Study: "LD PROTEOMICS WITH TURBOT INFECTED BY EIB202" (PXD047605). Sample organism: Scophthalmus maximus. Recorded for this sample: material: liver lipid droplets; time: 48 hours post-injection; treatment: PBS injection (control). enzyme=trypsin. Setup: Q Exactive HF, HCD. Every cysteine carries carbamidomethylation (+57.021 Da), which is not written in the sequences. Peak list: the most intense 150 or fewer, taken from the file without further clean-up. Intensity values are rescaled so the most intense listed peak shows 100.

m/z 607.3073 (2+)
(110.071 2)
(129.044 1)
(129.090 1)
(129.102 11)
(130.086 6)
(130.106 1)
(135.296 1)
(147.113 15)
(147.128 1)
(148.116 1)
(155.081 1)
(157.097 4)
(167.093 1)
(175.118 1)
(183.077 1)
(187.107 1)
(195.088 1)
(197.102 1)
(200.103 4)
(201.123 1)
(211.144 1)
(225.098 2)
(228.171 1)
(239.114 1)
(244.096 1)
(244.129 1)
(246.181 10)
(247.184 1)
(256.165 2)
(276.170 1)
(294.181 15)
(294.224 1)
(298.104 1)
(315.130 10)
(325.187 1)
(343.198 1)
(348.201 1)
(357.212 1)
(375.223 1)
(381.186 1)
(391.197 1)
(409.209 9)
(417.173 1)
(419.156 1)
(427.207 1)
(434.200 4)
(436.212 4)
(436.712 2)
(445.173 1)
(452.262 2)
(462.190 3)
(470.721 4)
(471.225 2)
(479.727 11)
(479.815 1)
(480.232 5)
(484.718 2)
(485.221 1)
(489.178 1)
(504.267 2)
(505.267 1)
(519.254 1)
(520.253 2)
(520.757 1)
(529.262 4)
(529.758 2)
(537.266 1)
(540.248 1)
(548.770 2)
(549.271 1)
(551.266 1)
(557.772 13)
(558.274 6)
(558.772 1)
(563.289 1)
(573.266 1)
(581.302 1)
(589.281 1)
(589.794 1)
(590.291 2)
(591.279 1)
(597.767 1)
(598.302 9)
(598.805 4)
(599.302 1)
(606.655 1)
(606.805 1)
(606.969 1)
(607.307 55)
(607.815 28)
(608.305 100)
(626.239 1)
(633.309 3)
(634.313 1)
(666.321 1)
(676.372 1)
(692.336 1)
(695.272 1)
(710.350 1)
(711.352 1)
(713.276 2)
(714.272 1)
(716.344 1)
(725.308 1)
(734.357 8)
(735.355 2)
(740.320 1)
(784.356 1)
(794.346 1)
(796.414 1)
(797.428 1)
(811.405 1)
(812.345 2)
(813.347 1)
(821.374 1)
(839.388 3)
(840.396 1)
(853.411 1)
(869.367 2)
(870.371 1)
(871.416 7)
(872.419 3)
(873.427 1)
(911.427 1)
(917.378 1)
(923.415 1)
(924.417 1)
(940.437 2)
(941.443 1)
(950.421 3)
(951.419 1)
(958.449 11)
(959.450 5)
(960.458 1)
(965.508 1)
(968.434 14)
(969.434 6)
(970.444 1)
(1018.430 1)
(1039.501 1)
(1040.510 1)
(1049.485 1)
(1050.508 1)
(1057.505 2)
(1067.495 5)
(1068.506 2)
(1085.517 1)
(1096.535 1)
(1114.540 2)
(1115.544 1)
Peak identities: 147.11 is y1 +K, 246.18 is y2 +V, 375.22 is y3 +E, 504.27 is y4 +E, 633.31 is y5 +E, 734.36 is y6 +T, 871.42 is y7 +H, 436.21 is y7^2, 958.45 is y8 +S, 479.73 is y8^2, 529.26 is y9^2 +V, 1114.54 is y10 +G, 557.77 is y10^2, 157.10 is b2 +VG, 256.17 is b3 +V, 343.20 is b4 +S, 581.30 is b6 +HT, 710.35 is b7 +E, 839.39 is b8 +E, 968.43 is b9 +E, 484.72 is b9^2, 1067.50 is b10 +V, 130.09 is y1-NH3, 357.21 is y3-H2O, 716.34 is y6-H2O, 853.41 is y7-H2O, 427.21 is y7-H2O^2, 940.44 is y8-H2O, 470.72 is y8-H2O^2, 1039.50 is y9-H2O, 520.25 is y9-H2O^2, 1096.54 is y10-H2O, 548.77 is y10-H2O^2, 325.19 is b4-H2O, 563.29 is b6-H2O, 692.34 is b7-H2O, 821.37 is b8-H2O, 950.42 is b9-H2O, 1049.49 is b10-H2O, 129.10 is a2, 228.17 is a3, 598.30 is prec-H2O^2, 607.31 is prec^2, 187.11 is int. VS, 197.10 is int. SH-CO, 225.10 is int. SH, 239.11 is int. HT, 244.13 is int. GVS, 381.19 is int. GVSH, 110.07 is immonium H, 130.11 is a2+i, 148.12 is y1+i, 247.18 is y2+i, 436.71 is y7^2+i, 471.23 is y8-H2O^2+i, 480.23 is y8^2+i, 485.22 is b9^2+i, 505.27 is y4+i, 520.76 is y9-H2O^2+i, 529.76 is y9^2+i, 549.27 is y10-H2O^2+i, 558.27 is y10^2+i, 558.77 is y10^2+2i, 598.81 is prec-H2O^2+i, 599.30 is prec-H2O^2+2i, 607.82 is prec^2+i, 634.31 is y5+i, 711.35 is b7+i, 735.36 is y6+i, 840.40 is b8+i, 872.42 is y7+i, 873.43 is y7+2i, 941.44 is y8-H2O+i, 951.42 is b9-H2O+i, 959.45 is y8+i, 960.46 is y8+2i, 969.43 is b9+i, 970.44 is b9+2i, 1040.51 is y9-H2O+i, 1068.51 is b10+i, 1115.54 is y10+i
Proposed sequence: VGVSHTEEEVK (secure)
PTMs: none | Monoisotopic mass: 1212.5986 Da | Share of listed intensity explained: 62% | Cleavages seen: 10 of 10 | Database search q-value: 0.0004 | Peptide ends: one end was not made by the enzyme | Stretches of unproven order: none